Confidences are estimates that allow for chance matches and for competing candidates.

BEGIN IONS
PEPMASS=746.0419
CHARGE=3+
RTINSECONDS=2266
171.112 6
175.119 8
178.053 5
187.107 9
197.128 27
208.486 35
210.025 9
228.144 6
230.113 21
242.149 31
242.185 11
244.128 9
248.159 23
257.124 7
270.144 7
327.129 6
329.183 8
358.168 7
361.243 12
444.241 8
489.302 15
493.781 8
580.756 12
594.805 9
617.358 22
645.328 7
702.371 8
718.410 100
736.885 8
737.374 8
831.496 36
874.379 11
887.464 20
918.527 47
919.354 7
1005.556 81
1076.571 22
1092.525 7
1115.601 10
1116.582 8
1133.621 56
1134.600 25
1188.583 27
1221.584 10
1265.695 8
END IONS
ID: AAVSNSTGADTQGASSLTQQLTK - 0.99
PTMs: none; Molecular formula: C90H154N28O38; Monoisotopic mass: 2235.0979 Da; Precursor error: +2.7 ppm; Explained intensity: 61%; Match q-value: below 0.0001; Protein match: Penicillin binding protein (RAM_45425, A0A9R0UE55); Protein positions: 109-131; Protein's organism: Amycolatopsis mediterranei; Neutral mass: 2235.104 Da
Fragment matches:
internal AV	171.112
internal VS	187.107
internal TQ	230.113
b3	242.149
y2	248.159
internal QQ	257.124
b4	329.183
y3	361.243
y4	489.302
y5	617.358
y6	718.410
y7	831.496
b10	874.379
y8	918.527
y9	1005.556
y11-H2O	1115.601
y11-NH3	1116.582
y11	1133.621

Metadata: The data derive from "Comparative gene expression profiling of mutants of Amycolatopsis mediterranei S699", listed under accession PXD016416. Sample source (organism): Amycolatopsis mediterranei S699. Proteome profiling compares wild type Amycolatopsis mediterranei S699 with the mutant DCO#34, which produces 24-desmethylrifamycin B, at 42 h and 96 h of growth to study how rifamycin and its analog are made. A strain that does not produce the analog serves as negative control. Protease: trypsin. Instrument of acquisition: Q Exactive.